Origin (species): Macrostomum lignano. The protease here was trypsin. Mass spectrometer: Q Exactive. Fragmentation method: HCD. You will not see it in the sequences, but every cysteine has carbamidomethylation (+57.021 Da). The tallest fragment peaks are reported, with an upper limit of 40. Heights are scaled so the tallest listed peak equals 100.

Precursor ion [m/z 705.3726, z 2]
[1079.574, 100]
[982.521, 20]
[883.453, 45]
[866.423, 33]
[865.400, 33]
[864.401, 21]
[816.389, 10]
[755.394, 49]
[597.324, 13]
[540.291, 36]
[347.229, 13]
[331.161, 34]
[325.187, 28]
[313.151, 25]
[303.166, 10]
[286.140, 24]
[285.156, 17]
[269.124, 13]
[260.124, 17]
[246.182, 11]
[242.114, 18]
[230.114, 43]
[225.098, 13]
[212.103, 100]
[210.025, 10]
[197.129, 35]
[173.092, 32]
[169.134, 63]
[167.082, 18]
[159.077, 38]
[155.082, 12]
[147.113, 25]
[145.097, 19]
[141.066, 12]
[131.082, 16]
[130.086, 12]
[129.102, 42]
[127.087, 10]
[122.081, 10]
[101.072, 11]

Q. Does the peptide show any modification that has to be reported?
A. None to report.

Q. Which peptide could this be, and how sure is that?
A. ASATPVQGTSYTVK - probable

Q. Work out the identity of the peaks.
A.
101.072,imm. Q
129.102,y1-H2O
130.086,y1-NH3
131.082,a2
141.066,b2-H2O
145.097,AT-CO internal
147.113,y1
155.082,AT-H2O internal
159.077,b2
169.134,PV-CO internal
173.092,AT internal
197.129,PV internal
212.103,b3-H2O
230.114,b3
242.114,SAT-H2O internal
246.182,y2
260.124,SAT internal
285.156,VQG internal
303.166,a4
313.151,b4-H2O
325.187,PVQ internal
331.161,b4
347.229,y3
540.291,y10(2+)
597.324,y5
755.394,y7
866.423,y8-NH3
883.453,y8
982.521,y9
1079.574,y10

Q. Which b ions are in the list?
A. b2, b3 and b4.